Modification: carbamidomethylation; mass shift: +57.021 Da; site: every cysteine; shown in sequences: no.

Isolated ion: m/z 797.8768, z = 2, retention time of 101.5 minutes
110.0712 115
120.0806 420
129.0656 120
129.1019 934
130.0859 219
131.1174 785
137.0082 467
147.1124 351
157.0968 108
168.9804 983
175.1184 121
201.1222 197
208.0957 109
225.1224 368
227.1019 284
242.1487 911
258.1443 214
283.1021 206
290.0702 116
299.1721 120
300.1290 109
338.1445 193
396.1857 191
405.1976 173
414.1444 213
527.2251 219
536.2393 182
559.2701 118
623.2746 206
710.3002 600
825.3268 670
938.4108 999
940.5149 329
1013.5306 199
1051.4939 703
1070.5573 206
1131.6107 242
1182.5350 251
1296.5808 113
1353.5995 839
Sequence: LQGNMLLN[Deamidated]SSMEEK
Estimated confidence: secure, 99%
Modifications: deamidation on N8
Molecular formula: C65H111N17O25S2
Precursor mass error: +0.8 ppm
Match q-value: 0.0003
Fragment assignments:
129.1019 → y1-H2O
130.0859 → y1-NH3
147.1124 → y1
225.1224 → b2-NH3
242.1487 → b2
258.1443 → y2-H2O
299.1721 → b3
300.1290 → internal QGN
396.1857 → b4-NH3
405.1976 → y3
527.2251 → b5-NH3
536.2393 → y4
623.2746 → y5
710.3002 → y6
825.3268 → y7
938.4108 → y8
1051.4939 → y9
1182.5350 → y10
1296.5808 → y11
1353.5995 → y12

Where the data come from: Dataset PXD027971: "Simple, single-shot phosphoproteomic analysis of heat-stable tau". The study covers Macaca mulatta and Rattus norvegicus. Proteins were cut into peptides with trypsin. Note that the instrument was Q Exactive.